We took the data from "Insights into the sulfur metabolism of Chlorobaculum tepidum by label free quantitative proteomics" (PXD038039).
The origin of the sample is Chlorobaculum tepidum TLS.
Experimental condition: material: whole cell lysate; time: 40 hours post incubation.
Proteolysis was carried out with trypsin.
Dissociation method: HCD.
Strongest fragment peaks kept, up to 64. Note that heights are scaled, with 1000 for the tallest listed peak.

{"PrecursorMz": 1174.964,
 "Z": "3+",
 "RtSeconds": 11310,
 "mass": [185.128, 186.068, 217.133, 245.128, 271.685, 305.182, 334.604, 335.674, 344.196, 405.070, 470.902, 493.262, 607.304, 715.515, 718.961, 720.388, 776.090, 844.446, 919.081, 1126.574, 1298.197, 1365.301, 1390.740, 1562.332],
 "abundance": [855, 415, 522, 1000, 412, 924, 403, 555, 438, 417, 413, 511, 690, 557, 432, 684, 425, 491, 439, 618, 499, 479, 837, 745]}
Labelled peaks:
* 305.182 = y3 +TGK
* 493.262 = y5 +ST
* 607.304 = y6 +N
* 720.388 = y7 +L
* 1126.574 = y11
* 185.128 = b2 +IA
* 344.196 = int. PFV
Peptide candidates: {"IATDPFVGKLTFFRVYSGVLNAGSYVLNSTTGK": "low"}